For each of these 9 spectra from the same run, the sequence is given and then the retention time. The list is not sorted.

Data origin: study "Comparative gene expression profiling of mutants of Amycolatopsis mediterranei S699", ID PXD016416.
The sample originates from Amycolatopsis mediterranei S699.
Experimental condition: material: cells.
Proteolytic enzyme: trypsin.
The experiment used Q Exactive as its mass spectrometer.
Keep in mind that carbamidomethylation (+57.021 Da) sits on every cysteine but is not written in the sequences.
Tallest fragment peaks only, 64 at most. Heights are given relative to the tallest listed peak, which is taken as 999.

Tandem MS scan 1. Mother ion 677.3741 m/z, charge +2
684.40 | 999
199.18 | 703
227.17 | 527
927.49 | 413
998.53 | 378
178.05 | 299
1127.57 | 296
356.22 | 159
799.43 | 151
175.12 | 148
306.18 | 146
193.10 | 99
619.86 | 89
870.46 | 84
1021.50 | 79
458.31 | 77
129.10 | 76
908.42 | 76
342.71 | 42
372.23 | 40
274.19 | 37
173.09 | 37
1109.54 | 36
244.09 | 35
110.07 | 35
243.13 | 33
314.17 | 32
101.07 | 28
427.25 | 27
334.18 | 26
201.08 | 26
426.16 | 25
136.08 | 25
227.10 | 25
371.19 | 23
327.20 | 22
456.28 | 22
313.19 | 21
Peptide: LLEAGADPEAIVR
Certainty: confident
Assigned peaks:
y1: 175.12
a2: 199.18
int PE: 227.10
b2: 227.17
int LE: 243.13
int GAD: 244.09
y2: 274.19
int LEA: 314.17
y6++: 342.71
b3: 356.22
int LEAG: 371.19
b4: 427.25
y4: 458.31
y6: 684.40
y7: 799.43
y8: 870.46
y9: 927.49
y10: 998.53
y11-H2O: 1109.54
y11: 1127.57
Eluted at 41.1 min

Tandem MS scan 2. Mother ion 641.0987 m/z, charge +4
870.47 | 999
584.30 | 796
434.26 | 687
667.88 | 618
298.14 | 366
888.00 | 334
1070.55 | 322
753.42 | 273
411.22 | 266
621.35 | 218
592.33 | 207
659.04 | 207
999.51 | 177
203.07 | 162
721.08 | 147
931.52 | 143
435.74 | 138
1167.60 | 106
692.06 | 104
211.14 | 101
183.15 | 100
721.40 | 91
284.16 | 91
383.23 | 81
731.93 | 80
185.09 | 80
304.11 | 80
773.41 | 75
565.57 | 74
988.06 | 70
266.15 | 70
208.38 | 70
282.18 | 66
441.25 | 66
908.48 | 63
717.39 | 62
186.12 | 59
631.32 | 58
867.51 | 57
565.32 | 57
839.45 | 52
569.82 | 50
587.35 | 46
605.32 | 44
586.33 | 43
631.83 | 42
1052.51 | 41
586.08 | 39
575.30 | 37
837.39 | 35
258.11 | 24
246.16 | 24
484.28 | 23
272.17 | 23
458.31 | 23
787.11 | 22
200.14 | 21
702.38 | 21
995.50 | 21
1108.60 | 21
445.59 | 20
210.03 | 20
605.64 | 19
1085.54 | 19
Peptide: SDTPSVLSPSQKPVGVDPARPSIAR
Certainty: confident
Assigned peaks:
int PS: 185.09
b2: 203.07
y2: 246.16
int PSV-H2O: 266.15
int PSV: 284.16
b3: 304.11
y8++: 434.26
int PSQK: 441.25
y13+++: 445.59
int PSVLS: 484.28
y22++++: 565.32
y22++++ isotope: 565.57
y11++: 569.82
y17+++: 592.33
y18+++: 621.35
y19+++: 659.04
y13++: 667.88
y20+++: 692.06
y21+++: 721.08
y14++: 731.93
y22+++: 753.42
y23+++: 787.11
y8: 867.51
y17++: 888.00
y18++: 931.52
y19++: 988.06
Apparently also in the isolation window: IPAEPADELVAR, 2+, precursor 640.85. Ions: b2 211.14, b3 282.18, b4 411.22, y4 458.31, y5 587.35, y6 702.38, y7 773.41, y8 870.47, y9 999.51, y10 1070.55, y11 1167.60
Eluted at 37.5 min

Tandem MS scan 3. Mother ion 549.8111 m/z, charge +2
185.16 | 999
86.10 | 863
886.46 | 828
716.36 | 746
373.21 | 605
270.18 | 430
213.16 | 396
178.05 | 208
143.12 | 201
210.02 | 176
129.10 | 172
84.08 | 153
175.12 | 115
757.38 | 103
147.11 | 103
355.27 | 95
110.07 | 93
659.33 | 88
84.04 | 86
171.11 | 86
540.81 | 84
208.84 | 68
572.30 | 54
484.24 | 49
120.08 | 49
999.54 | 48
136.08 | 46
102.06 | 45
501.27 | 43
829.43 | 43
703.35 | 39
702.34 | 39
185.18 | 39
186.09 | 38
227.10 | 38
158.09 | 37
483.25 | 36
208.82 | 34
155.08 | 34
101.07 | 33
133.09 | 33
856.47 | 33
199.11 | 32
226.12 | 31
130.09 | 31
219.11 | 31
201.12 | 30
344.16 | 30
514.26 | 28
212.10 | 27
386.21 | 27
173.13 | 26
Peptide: VLGIGSAQPEK
Certainty: confident
Assigned peaks:
imm(E-H2O): 84.04
imm(K-NH3): 84.08
imm(L/I): 86.10
imm(Q): 101.07
imm(E): 102.06
y1-H2O: 129.10
y1-NH3: 130.09
int LG-CO: 143.12
y1: 147.11
int LG: 171.11
a2: 185.16
int PE-CO: 199.11
b2: 213.16
int QP: 226.12
int PE: 227.10
b3: 270.18
int GSAQ: 344.16
y3: 373.21
y4-H2O: 483.25
y4-NH3: 484.24
y4: 501.27
y5: 572.30
y6: 659.33
y7: 716.36
y8: 829.43
y9: 886.46
y10: 999.54
Eluted at 39.8 min

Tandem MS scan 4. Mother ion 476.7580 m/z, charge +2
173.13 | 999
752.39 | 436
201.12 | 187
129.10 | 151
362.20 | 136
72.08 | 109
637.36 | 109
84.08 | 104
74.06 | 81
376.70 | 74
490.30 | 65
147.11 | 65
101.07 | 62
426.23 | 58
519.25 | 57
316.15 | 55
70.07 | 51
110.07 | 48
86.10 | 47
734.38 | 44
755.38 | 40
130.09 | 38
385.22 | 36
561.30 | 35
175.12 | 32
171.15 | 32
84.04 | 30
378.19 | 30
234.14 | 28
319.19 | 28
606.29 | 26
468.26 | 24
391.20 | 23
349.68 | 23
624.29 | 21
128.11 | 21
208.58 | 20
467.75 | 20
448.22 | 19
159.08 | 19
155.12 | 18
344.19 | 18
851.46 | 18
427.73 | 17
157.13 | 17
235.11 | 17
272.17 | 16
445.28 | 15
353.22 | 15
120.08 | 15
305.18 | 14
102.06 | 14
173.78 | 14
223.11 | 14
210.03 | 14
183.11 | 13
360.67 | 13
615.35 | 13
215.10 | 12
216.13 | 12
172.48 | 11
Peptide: TVDFKGASK
Certainty: confident
Assigned peaks:
imm(V): 72.08
a1: 74.06
imm(K-NH3): 84.08
imm(F): 120.08
y1-H2O: 129.10
y1-NH3: 130.09
y1: 147.11
int AS: 159.08
a2: 173.13
b2-H2O: 183.11
b2: 201.12
int VD: 215.10
y2-H2O: 216.13
y2: 234.14
y3: 305.18
b3: 316.15
y6++: 319.19
y4-H2O: 344.19
y4: 362.20
y7++: 376.70
int DFK: 391.20
y8++: 426.23
int DFKG: 448.22
precursor-H2O++: 467.75
y5: 490.30
y6: 637.36
y7-H2O: 734.38
y7: 752.39
y8: 851.46
Eluted at 29.9 min

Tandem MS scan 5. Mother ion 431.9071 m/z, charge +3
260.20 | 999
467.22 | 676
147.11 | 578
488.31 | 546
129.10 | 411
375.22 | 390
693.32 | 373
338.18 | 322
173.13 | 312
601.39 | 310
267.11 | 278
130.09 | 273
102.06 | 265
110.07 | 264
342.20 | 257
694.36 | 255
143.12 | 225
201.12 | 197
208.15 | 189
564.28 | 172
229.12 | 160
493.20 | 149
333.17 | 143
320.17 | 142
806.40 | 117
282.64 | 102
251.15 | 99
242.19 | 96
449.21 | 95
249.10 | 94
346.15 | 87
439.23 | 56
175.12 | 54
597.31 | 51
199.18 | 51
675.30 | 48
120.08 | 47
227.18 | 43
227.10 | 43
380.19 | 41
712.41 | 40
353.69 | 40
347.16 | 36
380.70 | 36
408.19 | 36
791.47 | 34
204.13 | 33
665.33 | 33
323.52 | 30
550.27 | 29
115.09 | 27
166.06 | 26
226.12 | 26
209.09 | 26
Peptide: SLHEPELLDIK
Certainty: confident
Assigned peaks:
imm(E): 102.06
imm(H): 110.07
y1-H2O: 129.10
y1-NH3: 130.09
y1: 147.11
a2: 173.13
int LL-CO: 199.18
b2: 201.12
int EP-H2O: 209.09
int EP: 227.10
int LL: 227.18
int LD: 229.12
y2-H2O: 242.19
int HE-H2O: 249.10
int LH: 251.15
y2: 260.20
int HE: 267.11
b5++: 282.64
b3-H2O: 320.17
b3: 338.18
int LLD: 342.20
b6++: 347.16
y3: 375.22
int LHE: 380.19
a4: 439.23
b4-H2O: 449.21
b4: 467.22
y4: 488.31
int HEPE: 493.20
b5: 564.28
y5: 601.39
b6-H2O: 675.30
b6: 693.32
b7: 806.40
Eluted at 40.5 min

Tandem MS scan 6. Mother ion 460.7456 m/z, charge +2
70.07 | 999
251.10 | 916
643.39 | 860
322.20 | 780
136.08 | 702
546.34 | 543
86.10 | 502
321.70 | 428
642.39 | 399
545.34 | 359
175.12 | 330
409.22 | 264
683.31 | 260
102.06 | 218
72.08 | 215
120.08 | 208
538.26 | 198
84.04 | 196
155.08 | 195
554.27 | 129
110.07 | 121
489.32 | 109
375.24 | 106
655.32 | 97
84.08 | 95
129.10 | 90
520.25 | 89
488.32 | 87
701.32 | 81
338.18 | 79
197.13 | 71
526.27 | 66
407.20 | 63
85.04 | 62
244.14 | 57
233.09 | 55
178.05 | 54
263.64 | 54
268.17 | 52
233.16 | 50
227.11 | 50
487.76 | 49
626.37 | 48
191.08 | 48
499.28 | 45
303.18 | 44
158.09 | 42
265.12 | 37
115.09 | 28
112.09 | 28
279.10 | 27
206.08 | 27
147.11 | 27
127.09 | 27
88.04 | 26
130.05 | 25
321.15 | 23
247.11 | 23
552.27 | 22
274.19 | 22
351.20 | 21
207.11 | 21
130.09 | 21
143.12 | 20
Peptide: DYPGLTVR
Certainty: confident
Assigned peaks:
imm(P): 70.07
imm(V): 72.08
imm(L/I): 86.10
a1: 88.04
imm(R-NH3): 112.09
int PG-CO: 127.09
imm(Y): 136.08
int PG: 155.08
y1-NH3: 158.09
y1: 175.12
a2: 251.10
int PGL: 268.17
y2: 274.19
b2: 279.10
y6++: 321.70
y3: 375.24
y4: 488.32
y5: 545.34
y6: 642.39
Eluted at 35.9 min

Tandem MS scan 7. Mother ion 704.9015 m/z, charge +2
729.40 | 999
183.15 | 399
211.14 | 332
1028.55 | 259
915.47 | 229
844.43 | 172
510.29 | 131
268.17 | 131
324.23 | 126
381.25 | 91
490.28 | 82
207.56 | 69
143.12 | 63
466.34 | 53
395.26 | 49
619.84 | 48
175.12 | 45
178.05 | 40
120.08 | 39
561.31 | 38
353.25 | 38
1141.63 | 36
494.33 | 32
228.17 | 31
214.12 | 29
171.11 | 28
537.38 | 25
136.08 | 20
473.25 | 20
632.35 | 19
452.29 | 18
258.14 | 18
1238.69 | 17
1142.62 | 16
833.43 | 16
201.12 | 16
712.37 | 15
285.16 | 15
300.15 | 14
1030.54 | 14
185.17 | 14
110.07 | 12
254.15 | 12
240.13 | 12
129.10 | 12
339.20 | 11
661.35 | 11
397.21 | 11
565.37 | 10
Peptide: GLPILADPAAPFAR
Certainty: confident
Assigned peaks:
imm(F): 120.08
a2: 143.12
b2: 171.11
y1: 175.12
int LP-CO: 183.15
int LP: 211.14
int PAA: 240.13
b3: 268.17
int LAD: 300.15
int LPI: 324.23
a4: 353.25
b4: 381.25
int PILA: 395.26
int LADP: 397.21
a5: 466.34
y4-NH3: 473.25
y4: 490.28
b5: 494.33
int PILAD: 510.29
y5: 561.31
b6: 565.37
y12++: 619.84
y6: 632.35
y7-NH3: 712.37
y7: 729.40
y8: 844.43
y9: 915.47
y10: 1028.55
y11: 1141.63
y12: 1238.69
Eluted at 51.4 min

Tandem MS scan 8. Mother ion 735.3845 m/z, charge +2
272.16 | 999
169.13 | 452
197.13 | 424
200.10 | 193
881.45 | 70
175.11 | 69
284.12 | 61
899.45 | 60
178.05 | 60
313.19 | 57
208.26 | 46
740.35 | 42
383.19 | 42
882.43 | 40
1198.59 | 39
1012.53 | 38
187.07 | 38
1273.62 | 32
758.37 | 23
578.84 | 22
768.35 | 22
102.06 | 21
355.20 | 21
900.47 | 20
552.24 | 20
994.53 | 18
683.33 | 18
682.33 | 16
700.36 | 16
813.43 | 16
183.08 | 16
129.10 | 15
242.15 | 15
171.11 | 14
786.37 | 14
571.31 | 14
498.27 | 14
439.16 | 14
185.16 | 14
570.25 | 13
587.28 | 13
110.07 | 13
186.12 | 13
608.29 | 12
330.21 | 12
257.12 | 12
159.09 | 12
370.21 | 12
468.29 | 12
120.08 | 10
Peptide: AQLQGSGGSLIGEPVG
Certainty: confident
Assigned peaks:
imm(E): 102.06
int PV-CO: 169.13
int IG: 171.11
y2: 175.11
b2-NH3: 183.08
int GE: 187.07
int PV: 197.13
b2: 200.10
int QL: 242.15
y3: 272.16
int GEP: 284.12
b3: 313.19
int QLQ: 370.21
y4-H2O: 383.19
b5: 498.27
y6: 571.31
a9: 758.37
b9-H2O: 768.35
b9: 786.37
b10-H2O: 881.45
b10-NH3: 882.43
b10: 899.45
b11-H2O: 994.53
b11: 1012.53
b13: 1198.59
Eluted at 47.4 min

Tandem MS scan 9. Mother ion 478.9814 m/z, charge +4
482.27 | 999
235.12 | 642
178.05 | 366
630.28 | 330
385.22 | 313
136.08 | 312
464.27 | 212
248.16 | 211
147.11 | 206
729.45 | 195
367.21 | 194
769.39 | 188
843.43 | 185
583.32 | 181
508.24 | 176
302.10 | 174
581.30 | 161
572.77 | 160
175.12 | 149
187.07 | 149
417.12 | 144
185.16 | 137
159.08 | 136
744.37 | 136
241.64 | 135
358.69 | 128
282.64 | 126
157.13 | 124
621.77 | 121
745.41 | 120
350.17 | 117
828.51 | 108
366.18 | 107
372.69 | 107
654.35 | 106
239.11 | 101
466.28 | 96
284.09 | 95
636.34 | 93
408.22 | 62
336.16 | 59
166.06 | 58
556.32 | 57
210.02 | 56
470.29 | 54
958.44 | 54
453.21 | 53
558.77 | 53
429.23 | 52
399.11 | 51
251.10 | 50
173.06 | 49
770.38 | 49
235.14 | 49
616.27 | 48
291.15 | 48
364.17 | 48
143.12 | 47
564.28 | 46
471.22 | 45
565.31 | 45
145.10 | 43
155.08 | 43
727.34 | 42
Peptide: KSIHDYVDGEDATPHTK
Certainty: confident
Assigned peaks:
imm(Y): 136.08
y1: 147.11
int GE-CO: 159.08
int DG: 173.06
int GE: 187.07
int PH: 235.12
int HT: 239.11
y4++: 241.64
y2: 248.16
b5-NH3++: 282.64
int DGE-H2O: 284.09
b5++: 291.15
int DGE: 302.10
int TPH: 336.16
b6-NH3++: 364.17
int IHD: 366.18
y3-H2O: 367.21
b6++: 372.69
y3: 385.22
int DGED: 417.12
int SIHD: 453.21
y4-H2O: 464.27
b4: 466.28
b8-NH3++: 471.22
y4: 482.27
b9++: 508.24
b5-NH3: 564.28
y5-H2O: 565.31
b10++: 572.77
b5: 581.30
y5: 583.32
b11-NH3++: 621.77
b11++: 630.28
y6-H2O: 636.34
y6: 654.35
b6-NH3: 727.34
b6: 744.37
y7: 769.39
b7: 843.43
Eluted at 29.1 min